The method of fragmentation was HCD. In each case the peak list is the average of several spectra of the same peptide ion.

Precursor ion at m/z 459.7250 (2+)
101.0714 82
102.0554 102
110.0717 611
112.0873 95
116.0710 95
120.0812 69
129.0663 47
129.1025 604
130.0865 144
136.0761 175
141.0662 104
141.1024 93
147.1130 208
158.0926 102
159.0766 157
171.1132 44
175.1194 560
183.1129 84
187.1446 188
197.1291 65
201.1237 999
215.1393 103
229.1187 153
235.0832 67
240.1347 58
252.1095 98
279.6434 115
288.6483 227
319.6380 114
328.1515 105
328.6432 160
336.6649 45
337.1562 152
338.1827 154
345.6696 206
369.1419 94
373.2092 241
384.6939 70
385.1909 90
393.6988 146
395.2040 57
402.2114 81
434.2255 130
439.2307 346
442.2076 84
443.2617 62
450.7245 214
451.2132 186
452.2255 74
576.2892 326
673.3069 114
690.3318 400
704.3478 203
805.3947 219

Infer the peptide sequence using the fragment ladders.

Precursor m/z 459.7250, charge 2+, neutral mass 917.435 Da.

Series: y; read from: C-terminus; start: water plus a proton (19.018):
y1 175.1194: +156.1016 = R
y2 338.1827: +163.0633 = Y
y3 439.2307: +101.0480 = T
y4 576.2892: +137.0585 = H
y5 690.3318: +114.0426 = N
Final y -> MH+: 228.11 = possibly D + L/I, or E + V, or M + P

Combined: [228.11 Da]NHTYR. These steps give only the mass of each gap.

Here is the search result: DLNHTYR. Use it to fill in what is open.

228.11 Da is DL, whose residues add up to 228.111.
Peptide mass: 917.436 Da (calculated).

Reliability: secure
Explained peaks: 110.0717 -> immonium H; 112.0873 -> immonium R-NH3; 136.0761 -> immonium Y; 158.0926 -> y1-NH3+; 175.1194 -> y1+; 201.1237 -> a2+; 229.1187 -> b2+; 252.1095 -> internal-NH; 279.6434 -> y4-H2O++; 288.6483 -> y4++; 336.6649 -> y5-H2O++; 337.1562 -> y5-NH3++; 338.1827 -> y2+; 345.6696 -> y5++; 393.6988 -> y6-NH3++; 402.2114 -> y6++; 439.2307 -> y3+; 450.7245 -> precursor-H2O++; 451.2132 -> precursor-NH3++; 576.2892 -> y4+; 673.3069 -> y5-NH3+; 690.3318 -> y5+